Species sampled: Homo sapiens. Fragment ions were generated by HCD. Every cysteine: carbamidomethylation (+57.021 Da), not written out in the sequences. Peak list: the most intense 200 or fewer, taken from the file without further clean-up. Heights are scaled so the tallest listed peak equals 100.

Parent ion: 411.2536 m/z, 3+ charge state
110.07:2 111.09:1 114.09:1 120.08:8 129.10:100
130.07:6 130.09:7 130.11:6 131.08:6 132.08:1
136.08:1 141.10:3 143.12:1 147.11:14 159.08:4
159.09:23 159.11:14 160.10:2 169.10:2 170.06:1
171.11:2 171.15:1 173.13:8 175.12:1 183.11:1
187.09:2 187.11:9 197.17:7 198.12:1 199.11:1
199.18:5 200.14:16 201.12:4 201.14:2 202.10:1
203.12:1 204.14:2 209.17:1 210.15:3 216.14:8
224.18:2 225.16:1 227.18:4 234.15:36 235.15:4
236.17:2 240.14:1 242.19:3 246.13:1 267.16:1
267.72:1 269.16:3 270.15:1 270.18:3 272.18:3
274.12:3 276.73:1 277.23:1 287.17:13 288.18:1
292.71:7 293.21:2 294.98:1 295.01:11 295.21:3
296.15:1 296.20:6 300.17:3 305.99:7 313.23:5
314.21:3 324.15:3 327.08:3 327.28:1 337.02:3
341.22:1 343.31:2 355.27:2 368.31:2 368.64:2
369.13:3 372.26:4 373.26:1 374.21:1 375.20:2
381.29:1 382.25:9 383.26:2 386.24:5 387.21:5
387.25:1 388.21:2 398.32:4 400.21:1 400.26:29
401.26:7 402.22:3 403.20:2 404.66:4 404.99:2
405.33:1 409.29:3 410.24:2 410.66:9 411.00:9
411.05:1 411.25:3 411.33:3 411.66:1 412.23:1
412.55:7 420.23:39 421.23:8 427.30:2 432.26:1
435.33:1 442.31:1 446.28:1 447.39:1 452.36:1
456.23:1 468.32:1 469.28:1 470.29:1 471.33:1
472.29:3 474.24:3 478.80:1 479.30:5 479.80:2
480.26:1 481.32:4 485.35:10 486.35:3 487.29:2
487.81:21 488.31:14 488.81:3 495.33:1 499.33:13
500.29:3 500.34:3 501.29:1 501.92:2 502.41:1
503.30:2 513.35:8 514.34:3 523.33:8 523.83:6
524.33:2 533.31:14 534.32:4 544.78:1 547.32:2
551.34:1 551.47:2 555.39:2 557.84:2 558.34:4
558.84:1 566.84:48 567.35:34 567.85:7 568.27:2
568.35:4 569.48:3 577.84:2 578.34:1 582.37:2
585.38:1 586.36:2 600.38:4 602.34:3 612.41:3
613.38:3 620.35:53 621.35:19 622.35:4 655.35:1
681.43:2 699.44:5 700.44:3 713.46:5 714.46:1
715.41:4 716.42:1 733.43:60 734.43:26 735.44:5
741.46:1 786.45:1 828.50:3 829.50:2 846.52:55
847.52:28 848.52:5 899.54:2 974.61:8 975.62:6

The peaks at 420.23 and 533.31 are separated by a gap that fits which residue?
The two peaks differ by 113.08; this matches leucine or isoleucine (L/I), residue mass 113.08.

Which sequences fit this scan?
- Q[Deamidated]KKIISLWSK: 99%

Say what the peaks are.
mz,ion
147.11,y1
234.15,y2
420.23,y3
533.31,y4
267.16,y4(2+)
620.35,y5
733.43,y6
846.52,y7
974.61,y8
487.81,y8(2+)
386.24,b3
499.33,b4
612.41,b5
699.44,b6
129.10,y1-H2O
130.09,y1-NH3
216.14,y2-H2O
402.22,y3-H2O
403.20,y3-NH3
202.10,y3-NH3(2+)
602.34,y5-H2O
828.50,y7-H2O
478.80,y8-H2O(2+)
479.30,y8-NH3(2+)
240.14,b2-H2O
481.32,b4-H2O
681.43,b6-H2O
341.22,b6-H2O(2+)
471.33,a4
173.13,internal-IS-CO
183.11,internal-IS-H2O
199.18,internal-II-CO
201.12,internal-IS
227.18,internal-II
242.19,internal-KI
246.13,internal-WS-CO
272.18,internal-LW-CO
274.12,internal-WS
300.17,internal-LW
355.27,internal-KII
387.21,internal-SLW
427.30,internal-IISL
474.24,internal-SLWS
159.09,imm W
130.11,y1-H2O M+1
160.10,imm W M+1
235.15,y2 M+1
387.25,b3 M+1
388.21,internal-SLW M+1
421.23,y3 M+1
479.80,y8-NH3(2+) M+1
488.31,y8(2+) M+1
488.81,y8(2+) M+2
500.34,b4 M+1
534.32,y4 M+1
621.35,y5 M+1
622.35,y5 M+2
734.43,y6 M+1
735.44,y6 M+2
829.50,y7-H2O M+1
847.52,y7 M+1
848.52,y7 M+2
975.62,y8 M+1

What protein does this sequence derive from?
GRAM domain-containing protein 2B (GRAMD2B, Q96HH9), residues 61 to 70.

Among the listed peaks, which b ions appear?
b3, b4, b5 and b6.

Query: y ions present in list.
y1, y2, y3, y4, y5, y6, y7 and y8.

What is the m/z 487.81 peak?
m/z 487.81, ion y8(2+), the last 8 residues (KIISLWSK), charge 2+.